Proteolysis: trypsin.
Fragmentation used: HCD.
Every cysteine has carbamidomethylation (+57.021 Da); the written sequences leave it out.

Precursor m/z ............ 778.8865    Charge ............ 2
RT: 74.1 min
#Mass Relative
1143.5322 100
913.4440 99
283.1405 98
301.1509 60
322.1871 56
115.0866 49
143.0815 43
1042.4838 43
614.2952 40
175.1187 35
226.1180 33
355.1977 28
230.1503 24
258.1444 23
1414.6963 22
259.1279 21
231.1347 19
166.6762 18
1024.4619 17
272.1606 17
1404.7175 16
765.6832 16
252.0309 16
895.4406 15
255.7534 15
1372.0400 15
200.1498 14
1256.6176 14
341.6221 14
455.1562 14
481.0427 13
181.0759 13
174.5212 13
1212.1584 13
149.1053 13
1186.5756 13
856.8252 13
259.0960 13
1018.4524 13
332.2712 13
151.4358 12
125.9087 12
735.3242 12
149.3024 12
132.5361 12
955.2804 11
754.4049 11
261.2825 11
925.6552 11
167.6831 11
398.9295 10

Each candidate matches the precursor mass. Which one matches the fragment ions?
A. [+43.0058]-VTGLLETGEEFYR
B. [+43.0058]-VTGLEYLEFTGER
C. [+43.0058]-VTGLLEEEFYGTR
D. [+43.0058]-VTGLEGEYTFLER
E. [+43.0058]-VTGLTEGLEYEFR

Candidate E.

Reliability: confident
Fragment assignments:
115.09	a1
143.08	b1
175.12	y1
226.12	b2-H2O
272.16	internal-TGL
283.14	b3-H2O
301.15	b3
322.19	y2
614.30	y4
913.44	y7
1042.48	y8
1143.53	y9
1256.62	y10
1414.70	y12